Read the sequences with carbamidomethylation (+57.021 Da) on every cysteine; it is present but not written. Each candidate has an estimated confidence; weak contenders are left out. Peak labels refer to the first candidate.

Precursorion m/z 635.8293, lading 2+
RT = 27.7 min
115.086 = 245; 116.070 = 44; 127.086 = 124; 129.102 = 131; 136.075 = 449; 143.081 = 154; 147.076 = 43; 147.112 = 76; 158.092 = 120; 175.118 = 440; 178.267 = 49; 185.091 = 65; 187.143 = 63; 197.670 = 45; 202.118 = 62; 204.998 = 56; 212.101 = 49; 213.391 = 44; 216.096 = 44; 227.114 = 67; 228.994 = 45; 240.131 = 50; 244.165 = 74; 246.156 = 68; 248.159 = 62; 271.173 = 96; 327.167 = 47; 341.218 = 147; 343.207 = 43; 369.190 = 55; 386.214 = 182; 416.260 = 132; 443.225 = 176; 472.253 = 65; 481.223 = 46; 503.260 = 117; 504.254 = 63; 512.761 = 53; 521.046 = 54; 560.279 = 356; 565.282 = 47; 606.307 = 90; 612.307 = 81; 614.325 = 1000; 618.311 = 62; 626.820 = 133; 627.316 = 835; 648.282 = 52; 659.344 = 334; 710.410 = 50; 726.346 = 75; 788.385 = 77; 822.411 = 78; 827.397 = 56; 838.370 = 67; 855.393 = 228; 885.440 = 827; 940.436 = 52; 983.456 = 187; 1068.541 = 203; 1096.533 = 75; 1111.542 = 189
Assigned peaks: 115.086 (a1+), 143.081 (b1+), 158.092 (y1-NH3+), 175.118 (y1+), 202.118 (a2+), 212.101 (b2-H2O+), 271.173 (y2-NH3+), 369.190 (b3-NH3+), 386.214 (b3+), 416.260 (y3+), 443.225 (y7++), 512.761 (y8-NH3++), 612.307 (b5+), 626.820 (precursor-H2O++), 627.316 (precursor-NH3++), 659.344 (y5+), 726.346 (b6+), 788.385 (y6+), 827.397 (a7+), 838.370 (b7-NH3+), 855.393 (b7+), 885.440 (y7+), 983.456 (b8+), 1068.541 (a9+), 1096.533 (b9+), 1111.542 (y9-NH3+)
Proposed sequence: [Carbamyl]-VSRPENEQLR
Match confidence: good
Mods: carbamylation on the N-terminus
Monoisotopic mass: 1269.6426 Da
Share of listed intensity explained: 56%
Backbone bonds with an ion: 8 of 9
Protein: Protein LSM14 homolog A (LSM14A, Q8ND56)
Protein's organism: Homo sapiens
Precursor neutral mass: 1269.644 Da
Residues whose order the peaks leave open: S2-R3

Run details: Sample source (organism): Homo sapiens. Digestion protease: trypsin. The fragmentation method was HCD, and the measurements were made on Orbitrap Fusion Lumos.